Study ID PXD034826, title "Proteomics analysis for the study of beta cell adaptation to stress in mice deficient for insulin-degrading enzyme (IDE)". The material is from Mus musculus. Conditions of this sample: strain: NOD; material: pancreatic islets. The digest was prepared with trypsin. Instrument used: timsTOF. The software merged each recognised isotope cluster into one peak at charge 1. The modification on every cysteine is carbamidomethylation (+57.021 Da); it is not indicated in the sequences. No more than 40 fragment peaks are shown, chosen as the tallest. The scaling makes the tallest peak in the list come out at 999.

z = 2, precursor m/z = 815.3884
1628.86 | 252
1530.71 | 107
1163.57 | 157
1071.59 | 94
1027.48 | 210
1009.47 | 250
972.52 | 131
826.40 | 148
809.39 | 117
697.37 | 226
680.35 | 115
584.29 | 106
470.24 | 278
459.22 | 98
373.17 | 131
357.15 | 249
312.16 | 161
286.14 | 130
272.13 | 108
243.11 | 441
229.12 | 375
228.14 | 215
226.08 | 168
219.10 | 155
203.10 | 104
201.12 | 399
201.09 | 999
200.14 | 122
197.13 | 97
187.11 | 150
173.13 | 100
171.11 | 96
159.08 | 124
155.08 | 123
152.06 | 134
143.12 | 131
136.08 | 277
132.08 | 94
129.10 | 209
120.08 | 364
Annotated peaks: [(143.12, "internal LG-CO"), (171.11, "internal LG"), (173.13, "internal SL-CO"), (200.14, "internal NI-CO"), (201.09, "y2-H2O+"), (201.12, "internal SL"), (219.10, "y2+"), (226.08, "b2-NH3+"), (228.14, "internal NI"), (229.12, "internal VE"), (243.11, "b2+"), (272.13, "internal GDV"), (286.14, "internal LGD"), (357.15, "b3+"), (373.17, "internal SLGD"), (470.24, "b4+"), (584.29, "b5+"), (680.35, "b6-NH3+"), (697.37, "b6+"), (809.39, "b7-NH3+"), (826.40, "b7+"), (1009.47, "b9-H2O+"), (1027.48, "b9+")]
Top hit: NQNINLENSLGDVEA (prob. 99%)
Theoretical neutral mass: 1628.7642 Da
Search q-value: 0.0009
Source protein: Keratin, type I cytoskeletal 18 (Krt18, P05784)
Protein positions: 308-322
Organism: Mus musculus
Precursor neutral mass: 1628.762 Da
Termini: one end was not made by the enzyme
Residues the ladder does not order: N1-Q2, N8-S9, L10-V13, E14-A15